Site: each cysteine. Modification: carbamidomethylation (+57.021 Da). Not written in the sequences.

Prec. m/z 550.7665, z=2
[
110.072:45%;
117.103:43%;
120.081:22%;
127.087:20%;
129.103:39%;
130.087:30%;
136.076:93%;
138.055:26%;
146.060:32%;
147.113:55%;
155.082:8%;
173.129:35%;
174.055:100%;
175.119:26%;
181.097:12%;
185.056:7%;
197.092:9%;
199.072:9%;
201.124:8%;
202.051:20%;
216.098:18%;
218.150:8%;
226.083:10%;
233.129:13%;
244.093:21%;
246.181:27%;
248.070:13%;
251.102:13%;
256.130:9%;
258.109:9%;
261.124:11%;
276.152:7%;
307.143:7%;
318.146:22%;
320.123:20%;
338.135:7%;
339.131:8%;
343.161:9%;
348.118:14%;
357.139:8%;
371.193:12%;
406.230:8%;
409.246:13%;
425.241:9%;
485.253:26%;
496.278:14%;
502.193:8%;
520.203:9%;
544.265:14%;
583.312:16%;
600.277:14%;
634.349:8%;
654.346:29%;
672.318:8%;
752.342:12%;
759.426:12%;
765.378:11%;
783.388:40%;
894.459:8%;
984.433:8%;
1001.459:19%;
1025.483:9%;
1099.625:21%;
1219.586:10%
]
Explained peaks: 147.113 -> y1 +K, 246.181 -> y2 +V, 409.246 -> y3 +Y, 496.278 -> y4 +S, 583.312 -> y5 +S, 654.346 -> y6 +A, 783.388 -> y7 +E, 1001.459 -> y8 +W[+31.9898], 318.146 -> b2 +VW[+31.9898], 129.103 -> y1-H2O, 130.087 -> y1-NH3, 765.378 -> y7-H2O, 984.433 -> y8-NH3, 320.123 -> internal SSY-H2O, 338.135 -> internal SSY, 136.076 -> immonium Y
Sequences that fit:
* VW[+31.9898]EASSYVK (high)
Modifications: dioxidation on W2
Formula: C50H73N11O17
Mass error: -0.1 ppm
Matched intensity: 36%
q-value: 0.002
Neutral mass: 1099.518 Da
Order not fixed by the main ion series: none

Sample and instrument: The study's record names Spodoptera frugiperda and Trichoplusia ni. The sample: strain: Sf21; material: cells; extract: tryptic peptides, high pH reversed-phase prefractionated; method: MaxQuant Andromeda peak list, HCD FTMS. The digestion used trypsin. Fragment m/z values are singly charged equivalents where a charge could be assigned, and as recorded otherwise.